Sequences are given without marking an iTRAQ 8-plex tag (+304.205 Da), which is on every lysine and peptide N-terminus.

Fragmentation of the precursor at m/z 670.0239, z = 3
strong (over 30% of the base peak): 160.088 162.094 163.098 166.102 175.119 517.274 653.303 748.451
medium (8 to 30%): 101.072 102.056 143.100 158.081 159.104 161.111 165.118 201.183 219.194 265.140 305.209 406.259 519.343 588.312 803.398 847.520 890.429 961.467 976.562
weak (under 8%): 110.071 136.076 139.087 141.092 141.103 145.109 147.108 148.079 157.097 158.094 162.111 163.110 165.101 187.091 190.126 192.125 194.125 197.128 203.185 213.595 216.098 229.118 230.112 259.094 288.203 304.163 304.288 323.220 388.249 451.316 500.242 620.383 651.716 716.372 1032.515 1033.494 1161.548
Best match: TITQVEAASSQAPGSTR - 99%
Modified residues: only the fixed ones
Elemental formula: C76[13C]7H142N25[15N]O31
Monoisotopic mass: 2007.0540 Da
Error: -2.0 ppm
Matched intensity: 30%
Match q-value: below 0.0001
Order taken from the database: P13-T16
Explained peaks: 101.072 = imm(Q); 102.056 = imm(E); 158.094 = y1-17; 175.119 = y1; 230.112 = AAS internal; 406.259 = b1; 500.242 = y5-17; 517.274 = y5; 519.343 = b2; 588.312 = y6; 620.383 = b3; 716.372 = y7; 748.451 = b4; 803.398 = y8; 847.520 = b5; 890.429 = y9; 961.467 = y10; 976.562 = b6; 1032.515 = y11; 1161.548 = y12

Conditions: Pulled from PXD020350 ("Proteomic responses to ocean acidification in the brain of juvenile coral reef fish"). The sample comes from Acanthochromis polyacanthus. Experimental condition: material: whole brain; time: juvenile, 5 weeks old; extract: protein, tryptic peptides, SCX fractionated; mixed channels: control and elevated CO2 (short-term, long-term, inter-generational) for sensitive and tolerant parental phenotypes. Enzyme: trypsin. These spectra were measured on Q Exactive HF.